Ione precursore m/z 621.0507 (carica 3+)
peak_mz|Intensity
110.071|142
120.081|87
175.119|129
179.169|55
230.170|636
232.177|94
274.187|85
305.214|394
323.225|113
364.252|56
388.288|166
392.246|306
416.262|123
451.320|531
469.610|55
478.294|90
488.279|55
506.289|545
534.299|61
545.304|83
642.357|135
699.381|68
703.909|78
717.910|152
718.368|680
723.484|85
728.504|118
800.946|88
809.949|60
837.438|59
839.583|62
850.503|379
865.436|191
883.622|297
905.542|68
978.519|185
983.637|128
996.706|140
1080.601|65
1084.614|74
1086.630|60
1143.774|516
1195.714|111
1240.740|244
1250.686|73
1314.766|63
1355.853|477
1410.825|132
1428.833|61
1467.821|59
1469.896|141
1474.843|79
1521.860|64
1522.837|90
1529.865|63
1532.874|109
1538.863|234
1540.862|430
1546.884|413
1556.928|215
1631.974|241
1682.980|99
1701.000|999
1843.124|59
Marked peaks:
451.320 y1
883.622 y2
996.706 y3
1143.774 y4
1355.853 y6
1469.896 y7
392.246 b1
506.289 b2
718.368 b4
865.436 b5
978.519 b6
1410.825 b7
488.279 b2-H2O
364.252 a1
478.294 a2
837.438 a5
905.542 internal PDFLK(tmtpro)
120.081 imm F
305.214 intact tag
Leading candidate: (tmtpro)-SNPDFLK(tmtpro)K(tmtpro)
Confidence in the match: 99%
Runners-up: none close
PTMs: a TMTpro tag on the N-terminus, a TMTpro tag on K7 and a TMTpro tag on K8
Formula: C67[13C]21H144N14[15N]6O22
Mass error: +0.6 ppm
Intensity explained: 41%
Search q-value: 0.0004
Neutral mass: 1860.130 Da

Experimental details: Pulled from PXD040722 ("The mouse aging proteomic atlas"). Sample from Mus musculus. Conditions of this sample: strain: C57BL/6J; genotype: wild type; mixed in run: ages 6, 15, 24 and 30 months. Digestion protease: trypsin. The instrument was Orbitrap Fusion Lumos.